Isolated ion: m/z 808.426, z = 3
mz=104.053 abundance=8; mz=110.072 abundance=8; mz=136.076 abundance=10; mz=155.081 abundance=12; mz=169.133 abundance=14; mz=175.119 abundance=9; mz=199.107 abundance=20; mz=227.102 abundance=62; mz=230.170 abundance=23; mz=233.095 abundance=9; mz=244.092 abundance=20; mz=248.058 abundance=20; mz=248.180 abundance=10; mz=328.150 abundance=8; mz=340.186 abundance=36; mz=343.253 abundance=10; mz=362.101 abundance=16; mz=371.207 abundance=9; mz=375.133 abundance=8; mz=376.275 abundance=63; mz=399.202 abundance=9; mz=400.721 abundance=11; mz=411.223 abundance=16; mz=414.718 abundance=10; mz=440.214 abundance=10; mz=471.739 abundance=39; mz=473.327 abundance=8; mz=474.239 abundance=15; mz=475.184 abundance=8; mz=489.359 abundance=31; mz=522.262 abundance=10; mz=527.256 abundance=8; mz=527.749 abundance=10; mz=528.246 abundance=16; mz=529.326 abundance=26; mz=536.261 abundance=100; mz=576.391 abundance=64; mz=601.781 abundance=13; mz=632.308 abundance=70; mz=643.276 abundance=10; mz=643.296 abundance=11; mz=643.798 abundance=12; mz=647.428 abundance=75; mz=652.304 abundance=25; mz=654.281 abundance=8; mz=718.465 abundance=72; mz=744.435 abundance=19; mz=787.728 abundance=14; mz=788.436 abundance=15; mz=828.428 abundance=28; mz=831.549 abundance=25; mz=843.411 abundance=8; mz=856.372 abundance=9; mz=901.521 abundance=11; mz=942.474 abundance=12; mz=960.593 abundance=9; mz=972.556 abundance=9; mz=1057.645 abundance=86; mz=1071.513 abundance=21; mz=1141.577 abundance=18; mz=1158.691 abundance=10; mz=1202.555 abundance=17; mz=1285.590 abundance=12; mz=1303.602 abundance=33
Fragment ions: 376.275 -> y1 +K(+229.16), 489.359 -> y2 +L, 576.391 -> y3 +S, 647.428 -> y4 +A, 718.465 -> y5 +A, 831.549 -> y6 +L, 960.593 -> y7 +E, 1057.645 -> y8 +P, 529.326 -> y8^2, 1158.691 -> y9 +T, 328.150 -> int. TPE, 340.186 -> int. PEL, 375.133 -> int. NEM, 411.223 -> int. PELA, 104.053 -> imm. M, 230.170 -> whole tag
Proposed sequence: (+229.16)-ENGM(+15.99)TINEMTPELAASLK(+229.16) (moderate); alternatively (+229.16)-ENGMTINEM(+15.99)TPELAASLK(+229.16) (very low)
Positional isomers that this scan does not fully resolve.
Protein's organism: Oceanidesulfovibrio marinus

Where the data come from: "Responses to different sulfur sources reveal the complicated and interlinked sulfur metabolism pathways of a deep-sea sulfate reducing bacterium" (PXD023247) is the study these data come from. The sample material stems from Oceanidesulfovibrio marinus. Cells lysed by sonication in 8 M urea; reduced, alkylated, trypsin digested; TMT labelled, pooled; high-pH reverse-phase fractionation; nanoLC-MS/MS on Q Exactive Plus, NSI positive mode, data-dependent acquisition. Sample details: run type: fraction series; strain: CS1; material: cells. The protease here was trypsin. Tandem mass spectra were obtained on Q Exactive Plus by means of HCD fragmentation.